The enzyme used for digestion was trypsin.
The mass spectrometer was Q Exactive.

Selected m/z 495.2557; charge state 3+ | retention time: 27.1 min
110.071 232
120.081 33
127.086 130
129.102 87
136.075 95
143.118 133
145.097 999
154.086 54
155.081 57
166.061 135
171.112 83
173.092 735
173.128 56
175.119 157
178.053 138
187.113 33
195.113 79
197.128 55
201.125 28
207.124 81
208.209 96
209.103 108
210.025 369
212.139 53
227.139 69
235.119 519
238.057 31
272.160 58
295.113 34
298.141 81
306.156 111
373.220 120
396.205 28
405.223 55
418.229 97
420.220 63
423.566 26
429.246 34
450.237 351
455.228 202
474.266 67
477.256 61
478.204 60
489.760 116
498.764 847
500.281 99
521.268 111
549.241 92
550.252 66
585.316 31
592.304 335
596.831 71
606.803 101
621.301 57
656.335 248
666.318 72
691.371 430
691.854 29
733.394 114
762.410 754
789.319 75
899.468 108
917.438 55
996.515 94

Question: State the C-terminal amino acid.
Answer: R (arginine).

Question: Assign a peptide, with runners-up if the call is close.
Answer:
1. TAVTDPHAVATSASR (confidence 0.99)

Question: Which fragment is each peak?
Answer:
175.119 y1
420.220 y4
521.268 y5
592.304 y6
691.371 y7
762.410 y8
899.468 y9
450.237 y9^2
996.515 y10
498.764 y10^2
606.803 y12^2
656.335 y13^2
691.854 y14^2
173.092 b2
272.160 b3
489.760 y10-H2O^2
155.081 b2-H2O
145.097 a2
143.118 int. AV-CO
171.112 int. AV
173.128 int. VT-CO
201.125 int. VT
207.124 int. PH-CO
209.103 int. HA
235.119 int. PH
306.156 int. PHA
405.223 int. PHAV
110.071 imm(H)

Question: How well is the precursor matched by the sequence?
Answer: Referenced to the computed m/z of 495.2548, the error is +1.8 ppm.

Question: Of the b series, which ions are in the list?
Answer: b2 and b3.